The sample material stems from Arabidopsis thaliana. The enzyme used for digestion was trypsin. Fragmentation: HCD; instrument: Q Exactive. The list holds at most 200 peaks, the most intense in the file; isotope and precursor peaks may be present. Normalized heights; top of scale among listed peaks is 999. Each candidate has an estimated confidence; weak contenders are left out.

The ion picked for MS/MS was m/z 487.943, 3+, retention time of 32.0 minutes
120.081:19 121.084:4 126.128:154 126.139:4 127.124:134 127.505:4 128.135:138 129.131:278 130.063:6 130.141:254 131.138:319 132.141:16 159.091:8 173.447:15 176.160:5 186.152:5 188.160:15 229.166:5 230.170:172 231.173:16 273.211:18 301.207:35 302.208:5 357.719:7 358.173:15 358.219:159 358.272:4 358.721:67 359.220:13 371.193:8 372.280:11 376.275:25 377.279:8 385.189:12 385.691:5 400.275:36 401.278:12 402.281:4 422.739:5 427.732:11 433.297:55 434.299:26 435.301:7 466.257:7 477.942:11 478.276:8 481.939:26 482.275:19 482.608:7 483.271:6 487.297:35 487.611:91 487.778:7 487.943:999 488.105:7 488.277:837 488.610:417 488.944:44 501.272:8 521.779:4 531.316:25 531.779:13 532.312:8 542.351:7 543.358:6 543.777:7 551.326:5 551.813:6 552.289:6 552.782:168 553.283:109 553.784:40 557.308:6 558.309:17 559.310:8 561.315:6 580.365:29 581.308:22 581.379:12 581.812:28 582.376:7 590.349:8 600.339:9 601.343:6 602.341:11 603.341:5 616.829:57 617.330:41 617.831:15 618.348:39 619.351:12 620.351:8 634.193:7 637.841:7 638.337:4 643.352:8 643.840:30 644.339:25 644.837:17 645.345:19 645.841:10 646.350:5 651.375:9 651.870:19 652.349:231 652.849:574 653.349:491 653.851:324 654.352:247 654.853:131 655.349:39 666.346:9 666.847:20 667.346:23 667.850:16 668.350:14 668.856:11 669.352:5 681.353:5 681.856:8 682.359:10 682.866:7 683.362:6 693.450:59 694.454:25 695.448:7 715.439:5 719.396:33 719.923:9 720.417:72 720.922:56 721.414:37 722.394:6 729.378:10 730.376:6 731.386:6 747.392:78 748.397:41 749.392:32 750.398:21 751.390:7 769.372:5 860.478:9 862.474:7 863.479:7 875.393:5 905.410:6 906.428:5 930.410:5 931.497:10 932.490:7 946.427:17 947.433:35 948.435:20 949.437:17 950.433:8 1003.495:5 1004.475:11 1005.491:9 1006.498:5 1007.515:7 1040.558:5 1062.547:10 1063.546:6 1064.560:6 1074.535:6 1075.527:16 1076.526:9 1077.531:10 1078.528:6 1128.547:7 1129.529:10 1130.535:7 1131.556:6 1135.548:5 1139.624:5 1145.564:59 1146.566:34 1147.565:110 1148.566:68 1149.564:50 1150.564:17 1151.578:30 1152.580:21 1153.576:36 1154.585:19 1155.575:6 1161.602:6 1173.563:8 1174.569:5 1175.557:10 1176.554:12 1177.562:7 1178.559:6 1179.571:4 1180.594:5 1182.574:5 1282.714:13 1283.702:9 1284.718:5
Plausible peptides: unidentified